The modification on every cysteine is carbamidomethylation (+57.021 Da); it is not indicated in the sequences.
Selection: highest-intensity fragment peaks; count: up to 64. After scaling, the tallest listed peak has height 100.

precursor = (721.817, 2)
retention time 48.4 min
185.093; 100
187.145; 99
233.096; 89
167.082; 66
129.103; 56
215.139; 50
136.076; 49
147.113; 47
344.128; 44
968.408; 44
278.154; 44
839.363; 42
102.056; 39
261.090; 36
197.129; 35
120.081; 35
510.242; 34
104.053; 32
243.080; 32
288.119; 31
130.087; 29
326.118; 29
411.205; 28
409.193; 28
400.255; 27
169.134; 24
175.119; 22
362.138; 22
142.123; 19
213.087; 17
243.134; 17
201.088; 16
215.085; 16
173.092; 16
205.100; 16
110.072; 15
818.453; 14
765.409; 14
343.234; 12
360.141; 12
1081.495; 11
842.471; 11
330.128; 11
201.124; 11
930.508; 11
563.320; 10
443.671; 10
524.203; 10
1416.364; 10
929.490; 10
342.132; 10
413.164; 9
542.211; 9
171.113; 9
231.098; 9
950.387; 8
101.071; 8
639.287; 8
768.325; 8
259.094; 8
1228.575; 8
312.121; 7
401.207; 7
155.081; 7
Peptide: EMTLEAEETMMK - confident
Formula: C58H99N13O23S3
Bonds covered: 10 of 11
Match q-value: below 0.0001
Matched peaks: 102.056 = a1, 104.053 = imm. M, 129.103 = y1-H2O, 130.087 = y1-NH3, 147.113 = y1, 233.096 = a2, 243.080 = b2-H2O, 261.090 = b2, 278.154 = y2, 312.121 = internal EAE-H2O, 330.128 = internal EAE, 342.132 = internal EET-H2O, 344.128 = b3-H2O, 360.141 = internal EET, 362.138 = b3, 409.193 = y3, 510.242 = y4, 639.287 = y5, 768.325 = y6, 839.363 = y7, 950.387 = y8-H2O, 968.408 = y8, 1081.495 = y9

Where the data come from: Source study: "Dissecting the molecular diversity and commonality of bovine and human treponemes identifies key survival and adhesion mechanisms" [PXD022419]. Conditions of this sample: material: cell pellet. Protease for the digest: trypsin. Instrument for these spectra: Q Exactive.